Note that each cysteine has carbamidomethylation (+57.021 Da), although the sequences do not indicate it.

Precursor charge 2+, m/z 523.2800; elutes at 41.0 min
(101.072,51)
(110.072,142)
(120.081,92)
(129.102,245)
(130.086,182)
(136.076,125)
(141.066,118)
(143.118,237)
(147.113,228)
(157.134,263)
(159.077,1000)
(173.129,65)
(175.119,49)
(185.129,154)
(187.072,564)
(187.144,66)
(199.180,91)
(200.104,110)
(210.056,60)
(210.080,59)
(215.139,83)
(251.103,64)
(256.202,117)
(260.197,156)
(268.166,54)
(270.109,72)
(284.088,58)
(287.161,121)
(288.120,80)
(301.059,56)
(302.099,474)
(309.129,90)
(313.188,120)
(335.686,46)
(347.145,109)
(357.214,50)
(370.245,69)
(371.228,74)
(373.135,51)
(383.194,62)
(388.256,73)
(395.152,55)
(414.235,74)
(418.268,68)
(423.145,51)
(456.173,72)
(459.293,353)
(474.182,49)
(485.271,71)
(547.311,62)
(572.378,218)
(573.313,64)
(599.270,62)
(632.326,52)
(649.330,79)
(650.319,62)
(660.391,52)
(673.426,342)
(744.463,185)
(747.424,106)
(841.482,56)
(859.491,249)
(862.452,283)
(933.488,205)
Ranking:
1) DADATIAQIK	0.99
Modified residues: none
Precursor mass error: +0.3 ppm
Bonds covered: 8 of 9
Protein: 4-hydroxy-3-methylbut-2-en-1-yl diphosphate synthase (flavodoxin) (ispG, Q185R7)
Protein's organism: Clostridioides difficile
Order taken from the database: D1-A2
Interpreted peaks:
(101.072,51) immonium Q
(110.072,142) n/a
(120.081,92) n/a
(129.102,245) y_1-H2O
(130.086,182) y_1-NH3
(136.076,125) n/a
(141.066,118) n/a
(143.118,237) n/a
(147.113,228) y_1
(157.134,263) IA-CO internal
(159.077,1000) a_2
(173.129,65) n/a
(175.119,49) n/a
(185.129,154) IA internal
(187.072,564) b_2
(187.144,66) TI-CO internal
(199.180,91) n/a
(200.104,110) AQ internal
(210.056,60) n/a
(210.080,59) n/a
(215.139,83) TI internal
(251.103,64) n/a
(256.202,117) n/a
(260.197,156) y_2
(268.166,54) n/a
(270.109,72) DAT-H2O internal
(284.088,58) b_3-H2O
(287.161,121) n/a
(288.120,80) DAT internal
(301.059,56) n/a
(302.099,474) b_3
(309.129,90) n/a
(313.188,120) IAQ internal
(335.686,46) n/a
(347.145,109) n/a
(357.214,50) ATIA internal
(370.245,69) y_3-H2O
(371.228,74) y_3-NH3
(373.135,51) b_4
(383.194,62) n/a
(388.256,73) y_3
(395.152,55) n/a
(414.235,74) TIAQ internal
(418.268,68) n/a
(423.145,51) n/a
(456.173,72) b_5-H2O
(459.293,353) y_4
(474.182,49) b_5
(485.271,71) n/a
(547.311,62) n/a
(572.378,218) y_5
(573.313,64) n/a
(599.270,62) n/a
(632.326,52) n/a
(649.330,79) n/a
(650.319,62) n/a
(660.391,52) n/a
(673.426,342) y_6
(744.463,185) y_7
(747.424,106) n/a
(841.482,56) y_8-H2O
(859.491,249) y_8
(862.452,283) n/a
(933.488,205) n/a

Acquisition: Sample organism: Clostridioides difficile 630. Sample details: strain: 630; material: spores; extract: total spore proteins, urea 8 M. Digestion enzyme: trypsin. Data were collected with HCD fragmentation on Q Exactive HF.